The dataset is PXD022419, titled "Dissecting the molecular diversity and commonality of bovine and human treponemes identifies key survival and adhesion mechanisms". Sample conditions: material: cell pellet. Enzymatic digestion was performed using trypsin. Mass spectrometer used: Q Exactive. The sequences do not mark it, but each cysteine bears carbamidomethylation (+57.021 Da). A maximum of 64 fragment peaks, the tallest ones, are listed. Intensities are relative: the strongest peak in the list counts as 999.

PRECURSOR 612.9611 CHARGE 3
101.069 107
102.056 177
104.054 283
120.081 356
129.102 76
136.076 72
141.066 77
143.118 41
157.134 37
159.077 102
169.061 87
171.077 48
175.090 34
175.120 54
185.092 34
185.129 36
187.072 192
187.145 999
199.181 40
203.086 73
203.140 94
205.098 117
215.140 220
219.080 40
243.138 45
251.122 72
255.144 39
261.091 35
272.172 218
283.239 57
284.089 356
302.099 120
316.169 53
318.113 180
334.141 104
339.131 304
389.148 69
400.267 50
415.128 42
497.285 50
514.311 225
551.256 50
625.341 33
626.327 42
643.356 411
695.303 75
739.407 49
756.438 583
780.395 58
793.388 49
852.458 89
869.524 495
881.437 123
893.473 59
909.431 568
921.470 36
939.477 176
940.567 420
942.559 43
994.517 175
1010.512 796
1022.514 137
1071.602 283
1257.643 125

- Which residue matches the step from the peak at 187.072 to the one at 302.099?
  The observed gap, 115.027, agrees with the residue mass of aspartate (D), 115.027.

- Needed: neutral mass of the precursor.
  1835.861 Da, the result of (m/z minus 1.00728) times 3.

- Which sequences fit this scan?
  EGDMFGEMALLENKPR
Confidence in the match: 0.99

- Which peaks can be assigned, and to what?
  102.06 -> a1, 104.05 -> M immonium, 120.08 -> F immonium, 157.13 -> int. AL-CO, 159.08 -> a2, 169.06 -> b2-H2O, 175.09 -> int. MA-CO, 175.12 -> y1, 185.13 -> int. AL, 187.07 -> b2, 203.09 -> int. MA, 205.10 -> int. FG, 255.14 -> y2-NH3, 261.09 -> int. EM, 272.17 -> y2, 284.09 -> b3-H2O, 302.10 -> b3, 316.17 -> int. MAL, 318.11 -> int. GEM, 334.14 -> int. FGE, 389.15 -> int. GEMA, 400.27 -> y3, 415.13 -> b4-H2O, 497.29 -> y4-NH3, 514.31 -> y4, 625.34 -> y5-H2O, 626.33 -> y5-NH3, 643.36 -> y5, 739.41 -> y6-NH3, 756.44 -> y6, 869.52 -> y7, 940.57 -> y8, 1071.60 -> y9

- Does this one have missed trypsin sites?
  No missed sites.

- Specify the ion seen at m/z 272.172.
  The peak at m/z 272.172 belongs to y2, i.e. the last 2 residues (PR), charge 1+.

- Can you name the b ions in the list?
  b2 and b3.